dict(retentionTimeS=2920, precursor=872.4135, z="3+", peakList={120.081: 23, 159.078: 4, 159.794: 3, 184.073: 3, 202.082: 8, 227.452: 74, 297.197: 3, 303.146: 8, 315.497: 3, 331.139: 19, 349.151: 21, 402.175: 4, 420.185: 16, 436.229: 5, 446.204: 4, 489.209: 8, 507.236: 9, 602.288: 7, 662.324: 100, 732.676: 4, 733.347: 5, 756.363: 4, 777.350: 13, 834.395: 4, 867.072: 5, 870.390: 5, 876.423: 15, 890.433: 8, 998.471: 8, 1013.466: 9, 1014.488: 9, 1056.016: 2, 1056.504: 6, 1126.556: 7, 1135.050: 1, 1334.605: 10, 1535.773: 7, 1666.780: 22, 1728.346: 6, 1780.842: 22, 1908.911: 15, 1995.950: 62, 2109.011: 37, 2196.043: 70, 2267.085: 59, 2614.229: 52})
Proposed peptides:
  (carb)-GTFASLSELHC(cam)DKLHVDPENFR: good
Mods: carbamylation on the N-terminus and carbamidomethylation on C11 | Molecular formula: C113H171N33O37S | Explained intensity: 71% | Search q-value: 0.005 | Precursor neutral mass: 2614.219 Da
Fragment assignments: 120.081 (immonium F) | 159.078 (internal AS) | 184.073 (b2-H2O) | 202.082 (b2) | 331.139 (b3-H2O) | 349.151 (b3) | 402.175 (b4-H2O) | 420.185 (b4) | 436.229 (y3) | 489.209 (b5-H2O) | 507.236 (y8++) | 602.288 (b6-H2O) | 662.324 (y5) | 756.363 (y12-H2O++) | 777.350 (y6) | 876.423 (y7) | 890.433 (y14++) | 998.471 (y16++) | 1013.466 (y8) | 1126.556 (y9) | 1666.780 (y13) | 1908.911 (y15) | 1995.950 (y16) | 2109.011 (y17) | 2196.043 (y18) | 2267.085 (y19)

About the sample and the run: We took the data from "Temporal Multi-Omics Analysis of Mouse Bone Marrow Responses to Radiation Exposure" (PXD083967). Sample: Mus musculus. Sample details: strain: C57BL/6; material: bone marrow; method: proteomics LC-MS/MS, Orbitrap Exploris 240. The digestion used trypsin.